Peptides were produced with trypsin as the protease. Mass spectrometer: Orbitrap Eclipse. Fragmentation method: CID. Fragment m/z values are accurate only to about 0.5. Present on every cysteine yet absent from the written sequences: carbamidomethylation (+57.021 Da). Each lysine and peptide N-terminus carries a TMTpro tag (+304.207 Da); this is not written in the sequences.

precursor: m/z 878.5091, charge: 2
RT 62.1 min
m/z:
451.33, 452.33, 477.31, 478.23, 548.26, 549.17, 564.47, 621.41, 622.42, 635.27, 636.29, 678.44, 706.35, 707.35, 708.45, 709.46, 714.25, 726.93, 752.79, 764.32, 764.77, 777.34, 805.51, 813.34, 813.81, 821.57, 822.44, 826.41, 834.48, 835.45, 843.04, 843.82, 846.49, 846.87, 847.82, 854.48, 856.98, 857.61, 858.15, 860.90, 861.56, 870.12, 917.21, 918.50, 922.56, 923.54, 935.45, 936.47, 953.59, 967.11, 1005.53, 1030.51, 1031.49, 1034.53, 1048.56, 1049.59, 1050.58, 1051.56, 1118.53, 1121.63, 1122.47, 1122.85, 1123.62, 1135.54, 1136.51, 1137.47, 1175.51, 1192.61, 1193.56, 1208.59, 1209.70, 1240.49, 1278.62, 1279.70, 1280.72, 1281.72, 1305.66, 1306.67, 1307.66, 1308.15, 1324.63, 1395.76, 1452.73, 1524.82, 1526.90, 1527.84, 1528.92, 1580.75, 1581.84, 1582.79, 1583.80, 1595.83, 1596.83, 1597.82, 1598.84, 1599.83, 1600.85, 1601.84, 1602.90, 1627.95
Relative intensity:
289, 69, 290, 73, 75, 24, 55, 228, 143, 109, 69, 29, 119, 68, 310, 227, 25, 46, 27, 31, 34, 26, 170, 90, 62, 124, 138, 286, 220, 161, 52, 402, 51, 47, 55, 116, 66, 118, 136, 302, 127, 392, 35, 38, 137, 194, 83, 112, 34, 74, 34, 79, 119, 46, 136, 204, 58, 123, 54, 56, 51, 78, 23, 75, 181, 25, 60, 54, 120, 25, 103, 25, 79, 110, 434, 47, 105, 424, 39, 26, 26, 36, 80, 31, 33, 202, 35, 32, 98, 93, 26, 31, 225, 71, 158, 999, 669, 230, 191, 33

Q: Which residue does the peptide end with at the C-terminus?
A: Lysine, written K.

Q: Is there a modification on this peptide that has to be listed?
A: Modifications to report: none.

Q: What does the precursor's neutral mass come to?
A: Subtract 1.00728 from the m/z and multiply the result by 2: 1755.004 Da.

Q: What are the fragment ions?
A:
451.33  y1
564.47  y2
621.41  y3
708.45  y4
821.57  y5
922.56  y6
1121.63  y8
1279.70  y10
477.31  b2
548.26  b3
635.27  b4
706.35  b5
834.48  b6
935.45  b7
1048.56  b8
1135.54  b9
1192.61  b10
1305.66  b11
918.50  b7-17
1030.51  b8-18
1031.49  b8-17
1118.53  b9-17
1175.51  b10-17
678.44  a5
452.33  y1 13C
478.23  b2 13C
549.17  b3 13C
707.35  b5 13C

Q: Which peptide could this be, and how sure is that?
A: GDASAQTLSGLK
How sure: 0.99